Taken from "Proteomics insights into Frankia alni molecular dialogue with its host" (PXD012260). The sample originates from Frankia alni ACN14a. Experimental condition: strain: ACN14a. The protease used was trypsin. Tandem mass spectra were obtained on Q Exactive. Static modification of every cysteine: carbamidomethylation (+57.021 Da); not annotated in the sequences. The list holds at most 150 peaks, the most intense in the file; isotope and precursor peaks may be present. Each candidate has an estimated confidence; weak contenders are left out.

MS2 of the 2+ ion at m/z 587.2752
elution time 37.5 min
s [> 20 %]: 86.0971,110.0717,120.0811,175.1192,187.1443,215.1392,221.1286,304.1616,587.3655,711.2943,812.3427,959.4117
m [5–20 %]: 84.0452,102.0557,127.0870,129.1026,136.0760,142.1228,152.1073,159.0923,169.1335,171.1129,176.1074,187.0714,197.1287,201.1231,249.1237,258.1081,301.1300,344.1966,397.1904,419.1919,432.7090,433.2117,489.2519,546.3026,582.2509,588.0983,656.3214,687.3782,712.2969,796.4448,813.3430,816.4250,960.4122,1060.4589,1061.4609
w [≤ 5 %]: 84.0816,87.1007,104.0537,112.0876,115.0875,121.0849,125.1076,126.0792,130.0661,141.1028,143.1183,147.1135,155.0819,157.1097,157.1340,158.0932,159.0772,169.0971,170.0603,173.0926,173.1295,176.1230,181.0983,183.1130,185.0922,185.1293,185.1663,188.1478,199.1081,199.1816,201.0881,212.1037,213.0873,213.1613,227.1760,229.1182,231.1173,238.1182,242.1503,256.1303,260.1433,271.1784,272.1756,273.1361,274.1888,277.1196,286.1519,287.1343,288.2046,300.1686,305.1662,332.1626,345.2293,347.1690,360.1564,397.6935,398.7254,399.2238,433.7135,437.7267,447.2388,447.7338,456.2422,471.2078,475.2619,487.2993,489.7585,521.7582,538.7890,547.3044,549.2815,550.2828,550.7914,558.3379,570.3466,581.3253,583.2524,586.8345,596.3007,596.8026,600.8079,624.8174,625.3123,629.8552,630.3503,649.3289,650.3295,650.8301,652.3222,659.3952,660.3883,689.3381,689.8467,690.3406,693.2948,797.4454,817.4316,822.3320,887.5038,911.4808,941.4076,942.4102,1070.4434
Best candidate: LTFTEYDER
Conf.: 0.99
Could also be: none found
Precursor error: +0.7 ppm
Share of listed intensity explained: 53%
Cleavages seen: 8 of 8
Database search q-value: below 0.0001
Species: Frankia alni
Precursor neutral mass: 1172.536 Da
Order not shown by the fragments: none
Annotation:
175.1192  y1
304.1616  y2
419.1919  y3
582.2509  y4
711.2943  y5
812.3427  y6
959.4117  y7
1060.4589  y8
215.1392  b2
157.1097  y1-H2O
158.0932  y1-NH3
286.1519  y2-H2O
287.1343  y2-NH3
941.4076  y7-H2O
471.2078  y7-H2O^2+
197.1287  b2-H2O
344.1966  b3-H2O
187.1443  a2
221.1286  internal-TF-CO
249.1237  internal-TF
84.0452  imm E-H2O
86.0971  imm L/I
102.0557  imm E
112.0876  imm R-NH3
120.0811  imm F
136.0760  imm Y
87.1007  imm L/I M+1
121.0849  imm F M+1
176.1230  y1 M+1
188.1478  a2 M+1
305.1662  y2 M+1
583.2524  y4 M+1
712.2969  y5 M+1
813.3430  y6 M+1
942.4102  y7-H2O M+1
960.4122  y7 M+1
1061.4609  y8 M+1